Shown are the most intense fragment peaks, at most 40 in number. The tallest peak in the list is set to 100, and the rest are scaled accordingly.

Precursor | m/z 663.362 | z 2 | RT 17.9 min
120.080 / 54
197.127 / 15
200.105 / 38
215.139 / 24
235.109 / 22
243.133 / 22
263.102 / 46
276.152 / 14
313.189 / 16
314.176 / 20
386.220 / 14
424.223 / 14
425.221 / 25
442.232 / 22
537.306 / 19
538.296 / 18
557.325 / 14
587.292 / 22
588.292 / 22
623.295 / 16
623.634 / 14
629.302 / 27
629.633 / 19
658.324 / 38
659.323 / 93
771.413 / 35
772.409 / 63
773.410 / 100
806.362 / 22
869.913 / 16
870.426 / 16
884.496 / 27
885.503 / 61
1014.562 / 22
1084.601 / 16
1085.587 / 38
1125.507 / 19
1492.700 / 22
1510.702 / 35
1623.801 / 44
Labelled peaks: 386.220 y3+ +PNR; 587.292 y5+ +NS; 658.324 y6+ +A; 771.413 y7+ +L; 884.496 y8+ +I; 243.133 b2+ +EI; 314.176 b3+ +A; 442.232 b4+ +Q; 424.223 b4-H2O+; 537.306 b5-H2O+; 538.296 b5-NH3+; 215.139 a2+; 313.189 internal-IAQ
Call: EIAQILANSPNR (0.99)
Modifications: none
Calculated mass: 1324.7099 Da
Share of listed intensity explained: 25%
Cleavages seen: 7 of 11
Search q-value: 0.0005
Order not fixed by the main ion series: E1-I2, N8-S9, P10-R12

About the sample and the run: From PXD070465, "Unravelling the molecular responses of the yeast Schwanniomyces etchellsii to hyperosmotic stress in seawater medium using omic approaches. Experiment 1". Sample details: organism: Schwanniomyces etchellsii; strain: CECT 11406; material: yeast cells. Proteins were proteolysed with trypsin. Measurements were performed with TripleTOF 6600+ as the instrument.